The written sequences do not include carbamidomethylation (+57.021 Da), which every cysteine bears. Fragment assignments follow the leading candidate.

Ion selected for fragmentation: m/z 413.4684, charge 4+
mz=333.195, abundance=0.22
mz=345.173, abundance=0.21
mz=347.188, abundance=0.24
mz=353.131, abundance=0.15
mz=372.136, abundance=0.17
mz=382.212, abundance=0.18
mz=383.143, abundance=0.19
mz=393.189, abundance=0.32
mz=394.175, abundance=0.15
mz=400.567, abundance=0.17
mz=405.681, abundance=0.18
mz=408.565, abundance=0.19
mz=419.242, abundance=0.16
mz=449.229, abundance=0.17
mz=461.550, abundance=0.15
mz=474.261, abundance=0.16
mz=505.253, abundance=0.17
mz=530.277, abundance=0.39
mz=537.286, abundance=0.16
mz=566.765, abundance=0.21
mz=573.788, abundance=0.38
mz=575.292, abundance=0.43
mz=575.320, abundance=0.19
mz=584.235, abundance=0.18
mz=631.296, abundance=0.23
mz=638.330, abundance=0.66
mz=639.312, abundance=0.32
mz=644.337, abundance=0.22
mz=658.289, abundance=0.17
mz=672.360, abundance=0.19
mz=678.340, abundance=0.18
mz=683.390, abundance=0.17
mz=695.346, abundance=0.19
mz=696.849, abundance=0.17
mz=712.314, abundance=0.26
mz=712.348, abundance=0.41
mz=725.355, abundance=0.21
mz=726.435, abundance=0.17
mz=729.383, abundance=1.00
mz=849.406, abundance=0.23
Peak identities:
mz,ion
575.292,y4
712.348,y5 +H
849.406,y6 +H
530.277,y8(2+) +PL
573.788,y9(2+) +S
639.312,y10(2+) +M
Shortlist:
- IFLMSPLHHHYQK (prob. 0.99)
Precursor error: -3.4 ppm
Measured neutral mass: 1649.844 Da
Order not shown by the fragments: I1-L3, P6-L7, H10-K13

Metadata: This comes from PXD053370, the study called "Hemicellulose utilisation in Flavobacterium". The sample under study is from Flavobacterium sp. F52. The proteins were cleaved with trypsin. Instrument: Orbitrap Fusion.